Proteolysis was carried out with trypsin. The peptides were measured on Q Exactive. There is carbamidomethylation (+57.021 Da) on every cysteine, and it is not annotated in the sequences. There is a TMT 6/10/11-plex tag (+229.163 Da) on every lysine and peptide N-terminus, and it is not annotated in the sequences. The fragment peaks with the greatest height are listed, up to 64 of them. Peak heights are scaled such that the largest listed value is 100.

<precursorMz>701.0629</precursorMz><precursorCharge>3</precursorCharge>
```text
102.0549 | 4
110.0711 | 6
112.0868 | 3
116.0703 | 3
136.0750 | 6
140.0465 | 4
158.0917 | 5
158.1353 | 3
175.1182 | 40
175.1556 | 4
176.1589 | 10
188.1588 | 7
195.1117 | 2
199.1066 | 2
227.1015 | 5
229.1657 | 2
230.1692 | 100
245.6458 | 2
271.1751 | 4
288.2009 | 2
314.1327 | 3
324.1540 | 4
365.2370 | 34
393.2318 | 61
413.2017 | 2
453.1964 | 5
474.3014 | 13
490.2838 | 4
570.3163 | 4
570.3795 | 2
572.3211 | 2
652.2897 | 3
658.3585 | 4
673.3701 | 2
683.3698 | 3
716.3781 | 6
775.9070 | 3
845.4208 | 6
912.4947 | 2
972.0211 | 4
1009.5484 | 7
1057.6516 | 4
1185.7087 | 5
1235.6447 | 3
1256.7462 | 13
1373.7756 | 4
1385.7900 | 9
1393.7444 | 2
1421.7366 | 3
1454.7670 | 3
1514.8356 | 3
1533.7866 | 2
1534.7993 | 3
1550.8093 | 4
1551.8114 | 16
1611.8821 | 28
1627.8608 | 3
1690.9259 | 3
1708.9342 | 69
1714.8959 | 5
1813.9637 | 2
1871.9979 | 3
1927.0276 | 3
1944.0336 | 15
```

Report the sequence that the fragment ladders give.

Converting the precursor at m/z 701.0629 (3+) to neutral mass gives 2100.167 Da.

Starting from water plus a proton (19.018), the y series reads from the C-terminus:
y1 175.1182: +156.1004 = R
y2 288.2009: +113.0827 = L/I
y4 474.3014: +186.1005 = possibly S + V
y? 1057.6516: +583.3502 = a gap that this step does not resolve
y? 1185.7087: +128.0571 = Q
y? 1256.7462: +71.0375 = A
y? 1385.7900: +129.0438 = E
y? 1514.8356: +129.0456 = E
y? 1611.8821: +97.0465 = P
y? 1708.9342: +97.0521 = P
Whole peptide (MH+) minus the last y ion: 392.24 = Y with the terminal +229.16

The b ladder begins at 1.007 (a proton) and is read from the N-terminus:
b1 393.2318: +392.2245 = Y with the terminal +229.16
b2 490.2838: +97.0520 = P
b4 716.3781: +226.0943 = possibly E + P
b5 845.4208: +129.0427 = E
b? 1627.8608: +782.4400 = a gap that this step does not resolve
b? 1714.8959: +87.0351 = S
b? 1813.9637: +99.0678 = V
From the last b ion up to MH+ less water: 269.20 = possibly L/I + R

The steps fix YPPEEAQ{583.3502}SVLR, where a mass stands for residues that they leave open. I and L are not distinguished.

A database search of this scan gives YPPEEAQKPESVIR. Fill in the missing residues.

The gap of 583.3502 is K[+229.1629]PE, calculated 583.353.
The whole peptide comes to 2100.162 Da, against 2100.167 measured.

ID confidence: high
Assigned peaks: 102.0549 imm E | 112.0868 imm R-NH3 | 136.0750 imm Y | 158.0917 y1-NH3 | 175.1182 y1 | 195.1117 internal-PP | 199.1066 internal-PE-CO | 227.1015 internal-PE | 230.1692 whole tag | 271.1751 y2-NH3 | 288.2009 y2 | 314.1327 internal-PES | 324.1540 internal-PPE | 365.2370 a1 | 393.2318 b1 | 413.2017 internal-PESV | 453.1964 internal-PPEE | 474.3014 y4 | 490.2838 b2 | 570.3163 y13+++ | 652.2897 internal-PPEEAQ | 683.3698 y6-NH3 | 716.3781 b4 | 845.4208 b5 | 912.4947 internal-PEEAQK | 1057.6516 y7 | 1185.7087 y8 | 1256.7462 y9 | 1385.7900 y10 | 1514.8356 y11 | 1611.8821 y12 | 1627.8608 b10 | 1690.9259 y13-H2O | 1708.9342 y13 | 1714.8959 b11 | 1813.9637 b12